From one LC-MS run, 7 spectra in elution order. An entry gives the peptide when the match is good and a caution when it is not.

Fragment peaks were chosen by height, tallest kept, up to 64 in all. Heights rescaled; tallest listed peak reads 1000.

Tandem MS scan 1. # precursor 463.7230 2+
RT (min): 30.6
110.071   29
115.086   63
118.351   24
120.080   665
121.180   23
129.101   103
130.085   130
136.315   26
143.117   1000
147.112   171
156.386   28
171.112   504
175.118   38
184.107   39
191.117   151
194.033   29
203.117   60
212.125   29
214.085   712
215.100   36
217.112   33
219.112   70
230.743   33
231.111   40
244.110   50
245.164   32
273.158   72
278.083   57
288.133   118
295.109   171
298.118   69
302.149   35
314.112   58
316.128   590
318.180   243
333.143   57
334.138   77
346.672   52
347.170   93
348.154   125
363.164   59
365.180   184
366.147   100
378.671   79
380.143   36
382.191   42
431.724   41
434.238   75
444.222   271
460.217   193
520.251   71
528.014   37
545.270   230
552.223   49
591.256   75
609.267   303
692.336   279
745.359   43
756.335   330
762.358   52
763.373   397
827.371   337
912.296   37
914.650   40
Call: VAFM[+15.9949]PW[+31.9898]K, probability 0.85
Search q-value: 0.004 | Protein match: DNA-directed RNA polymerase subunit beta (rpoB, A5FIJ3)
Labelled peaks: Imm-F 120.080, y1-H2O 129.101, y1-NH3 130.085, a2 143.117, y1 147.112, b2 171.112, internal AF-CO 191.117, internal AF 219.112, internal PW[+31.9898]-CO 288.133, internal FM[+15.9949] 295.109, internal PW[+31.9898] 316.128, b3 318.180, y5-CH4SO++ 346.672, y2-H2O 347.170, y2-NH3 348.154, y2 365.180, internal AFM[+15.9949] 366.147, y5++ 378.671, prec-CH4SO++ 431.724, y3-H2O 444.222, y4-CH4SO 545.270, y4-H2O 591.256, y4 609.267, y5-CH4SO 692.336, y5 756.335, y6-CH4SO 763.373, y6 827.371

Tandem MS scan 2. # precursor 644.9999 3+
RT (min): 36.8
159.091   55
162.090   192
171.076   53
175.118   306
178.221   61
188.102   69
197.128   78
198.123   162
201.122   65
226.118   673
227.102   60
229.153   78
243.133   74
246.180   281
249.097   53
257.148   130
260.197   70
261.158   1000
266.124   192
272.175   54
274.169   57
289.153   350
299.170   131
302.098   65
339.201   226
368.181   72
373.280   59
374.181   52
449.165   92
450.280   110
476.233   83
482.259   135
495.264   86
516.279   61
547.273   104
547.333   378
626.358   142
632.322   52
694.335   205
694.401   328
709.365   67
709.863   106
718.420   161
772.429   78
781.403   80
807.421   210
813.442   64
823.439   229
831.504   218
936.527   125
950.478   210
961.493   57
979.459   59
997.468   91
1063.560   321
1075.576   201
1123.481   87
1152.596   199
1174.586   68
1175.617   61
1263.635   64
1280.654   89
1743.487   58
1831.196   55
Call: [+26.0157]-YVVQHQSEIEFPFKR, probability 0.85
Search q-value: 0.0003 | Protein match: Histidine--tRNA ligase (hisS, A5F9R5)
Labelled peaks: a1 162.090, y1 175.118, internal EI 243.133, a2 261.158, internal QH 266.124, y4++ 274.169, b2 289.153, y3 450.280, b4 516.279, y4 547.333, y10-NH3++ 632.322, y5 694.401, y11++ 709.365, y11++ 13C 709.863, b6 781.403, y6 823.439, y7 936.527, b8-H2O 979.459, b8 997.468, y9 1152.596, y10-NH3 1263.635, y10 1280.654

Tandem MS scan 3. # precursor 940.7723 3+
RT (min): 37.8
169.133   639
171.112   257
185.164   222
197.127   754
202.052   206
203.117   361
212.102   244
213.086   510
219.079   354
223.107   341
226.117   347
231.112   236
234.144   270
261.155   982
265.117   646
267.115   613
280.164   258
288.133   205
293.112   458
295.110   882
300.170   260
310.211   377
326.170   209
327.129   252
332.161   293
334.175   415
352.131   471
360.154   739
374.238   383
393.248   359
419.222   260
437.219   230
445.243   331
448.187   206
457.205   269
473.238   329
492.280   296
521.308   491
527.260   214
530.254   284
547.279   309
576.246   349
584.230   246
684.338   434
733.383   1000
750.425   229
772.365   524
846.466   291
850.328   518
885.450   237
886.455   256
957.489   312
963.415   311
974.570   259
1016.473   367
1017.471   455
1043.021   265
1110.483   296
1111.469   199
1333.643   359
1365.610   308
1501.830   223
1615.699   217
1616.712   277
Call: M[+15.9949]FGIEPVIAMVSYSNFGSSTHQNASK via the M+2 peak, probability 0.60; or M[+15.9949]FGIEPVIAMVSYSN[+0.9840]FGSSTHQNASK via the M+1 peak, probability 0.30
The extra dalton could be deamidation or an isotope peak.
Labelled peaks, assuming the first: b2-CH4SO 231.112, y2 234.144, a2 267.115, b3-CH4SO 288.133, b2 295.110, internal PVI 310.211, internal EPV 326.170, b3 352.131, y4 419.222, y5-NH3 530.254, y5 547.279, b5-H2O 576.246, y6 684.338, b7-H2O 772.365, b8-H2O 885.450, b8-H2O 13C 886.455, y10 1016.473, y10 13C 1017.471

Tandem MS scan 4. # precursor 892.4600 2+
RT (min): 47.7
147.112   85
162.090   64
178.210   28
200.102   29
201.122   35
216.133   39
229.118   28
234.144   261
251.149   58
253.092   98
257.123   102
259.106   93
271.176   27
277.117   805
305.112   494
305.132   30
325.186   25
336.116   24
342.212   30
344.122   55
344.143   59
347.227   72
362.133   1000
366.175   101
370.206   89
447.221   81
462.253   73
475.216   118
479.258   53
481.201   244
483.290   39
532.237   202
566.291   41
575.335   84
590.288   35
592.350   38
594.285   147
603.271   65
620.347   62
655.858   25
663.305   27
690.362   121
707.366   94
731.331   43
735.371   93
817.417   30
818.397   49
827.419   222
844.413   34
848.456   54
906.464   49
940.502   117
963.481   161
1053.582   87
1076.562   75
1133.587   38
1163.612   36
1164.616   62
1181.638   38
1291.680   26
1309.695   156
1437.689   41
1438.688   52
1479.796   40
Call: [+26.0157]-DYGIGAQILHDIDISK, probability 0.90
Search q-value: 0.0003 | Protein match: 3,4-dihydroxy-2-butanone 4-phosphate synthase (ribB, A5FI32)
Labelled peaks: y1 147.112, internal AQ 200.102, internal IS 201.122, y2-H2O 216.133, internal DI 229.118, y2 234.144, internal LH 251.149, internal HD 253.092, internal GAQ 257.123, a2 277.117, b2 305.112, b3-H2O 344.122, internal DID 344.143, y3 347.227, b3 362.133, internal LHD 366.175, internal IGAQ 370.206, a4 447.221, y4 462.253, b4 475.216, internal ILHD 479.258, internal HDID 481.201, b5 532.237, y5 575.335, b6 603.271, y6 690.362, b7 731.331, y7 827.419, b8 844.413, y8 940.502, y9 1053.582, y10-NH3 1164.616, y10 1181.638, y12-H2O 1291.680, y12 1309.695, b13 1437.689, b13 13C 1438.688, y14 1479.796

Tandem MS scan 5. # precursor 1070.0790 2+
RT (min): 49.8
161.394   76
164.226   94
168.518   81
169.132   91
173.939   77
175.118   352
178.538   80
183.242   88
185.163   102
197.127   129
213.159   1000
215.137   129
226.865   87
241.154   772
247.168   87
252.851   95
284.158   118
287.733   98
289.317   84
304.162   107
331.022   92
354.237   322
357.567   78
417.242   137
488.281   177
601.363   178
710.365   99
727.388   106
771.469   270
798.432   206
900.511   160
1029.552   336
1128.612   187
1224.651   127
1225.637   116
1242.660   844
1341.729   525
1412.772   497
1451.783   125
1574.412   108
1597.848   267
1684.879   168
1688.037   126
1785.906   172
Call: [+26.0157]-TILTSGQAVNVEEGILALER, probability 0.60
Labelled peaks: y1 175.118, internal LT-H2O 197.127, a2 213.159, internal LT 215.137, b2 241.154, y2 304.162, b3 354.237, y3 417.242, y4 488.281, y5 601.363, b7-NH3 710.365, b7 727.388, y7 771.469, b8 798.432, y8 900.511, y9 1029.552, y10 1128.612, y11-H2O 1224.651, y11-NH3 1225.637, y11 1242.660, y12 1341.729, y13 1412.772, y15 1597.848, y16 1684.879

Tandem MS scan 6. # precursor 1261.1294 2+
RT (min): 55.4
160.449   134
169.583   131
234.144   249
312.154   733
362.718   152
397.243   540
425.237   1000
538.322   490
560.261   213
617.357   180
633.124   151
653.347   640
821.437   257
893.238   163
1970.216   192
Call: [+26.0157]-LGDLIDVSIFEEGEFVDVQGVSK, probability 0.40
Labelled peaks: y2 234.144, b3 312.154, a4 397.243, b4 425.237, b5 538.322, y6 617.357, b6 653.347, b8-H2O 821.437

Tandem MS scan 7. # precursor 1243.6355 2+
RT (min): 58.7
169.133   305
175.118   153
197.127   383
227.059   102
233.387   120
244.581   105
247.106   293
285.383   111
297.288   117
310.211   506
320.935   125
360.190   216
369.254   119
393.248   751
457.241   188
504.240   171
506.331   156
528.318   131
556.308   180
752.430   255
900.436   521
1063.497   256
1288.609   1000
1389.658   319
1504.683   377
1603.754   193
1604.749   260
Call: [+42.0106]-FGIPVLTLVDTPGAYPGLEAEER, probability 0.85
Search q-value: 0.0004 | Protein match: Acetyl-coenzyme A carboxylase carboxyl transferase subunit alpha (accA, A5FNY7)
Labelled peaks: internal PV-CO 169.133, y1 175.118, internal PV 197.127, b2 247.106, internal IPV 310.211, b3 360.190, b4 457.241, y4 504.240, a5 528.318, b5 556.308, b7-H2O 752.430, y8 900.436, y9 1063.497, y12 1288.609, y13 1389.658, y14 1504.683, y15 1603.754, y15 13C 1604.749

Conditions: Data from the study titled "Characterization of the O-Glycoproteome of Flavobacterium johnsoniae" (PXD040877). Species of origin: Flavobacterium johnsoniae UW101. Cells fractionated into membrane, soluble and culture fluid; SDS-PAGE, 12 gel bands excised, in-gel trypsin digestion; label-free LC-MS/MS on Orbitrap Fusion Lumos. Enzyme: trypsin. Instrument of acquisition: Orbitrap Fusion Lumos.